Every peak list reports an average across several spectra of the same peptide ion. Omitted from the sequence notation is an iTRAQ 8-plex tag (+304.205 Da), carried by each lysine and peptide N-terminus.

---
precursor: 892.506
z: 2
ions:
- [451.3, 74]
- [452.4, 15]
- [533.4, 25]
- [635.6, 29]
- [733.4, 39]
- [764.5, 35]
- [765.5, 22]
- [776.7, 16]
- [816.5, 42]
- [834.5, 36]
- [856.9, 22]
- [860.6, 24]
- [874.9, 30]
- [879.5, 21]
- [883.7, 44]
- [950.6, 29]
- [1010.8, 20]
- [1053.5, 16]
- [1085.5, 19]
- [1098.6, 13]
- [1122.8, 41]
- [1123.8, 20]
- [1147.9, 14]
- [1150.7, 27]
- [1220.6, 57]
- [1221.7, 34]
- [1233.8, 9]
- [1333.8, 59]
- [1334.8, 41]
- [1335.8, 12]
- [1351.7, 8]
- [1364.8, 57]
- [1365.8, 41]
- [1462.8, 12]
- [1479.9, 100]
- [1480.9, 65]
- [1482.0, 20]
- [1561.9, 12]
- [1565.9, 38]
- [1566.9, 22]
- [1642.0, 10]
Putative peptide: DIEATWEALK
Assignment confidence: 99%
Close rivals: none found
Modifications: only the fixed ones | Calculated mass: 1782.9977 Da | Share of listed intensity explained: 59% | Bonds covered: 9 of 9
Labelled peaks:
mz,ion
451.3,y1
452.4,y1 13C
533.4,b2
635.6,y3
733.4,b4
764.5,y4
765.5,y4 13C
816.5,b5-H2O
834.5,b5
883.7,p-H2O++
950.6,y5
1122.8,y7
1123.8,y7 13C
1220.6,b8
1221.7,b8 13C
1233.8,y8-H2O
1333.8,b9
1334.8,b9 13C
1364.8,y9
1365.8,y9 13C

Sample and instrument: The sample was prepared from Arabidopsis thaliana. Peptides were fragmented with CID. Fragment m/z values are accurate only to about 0.5.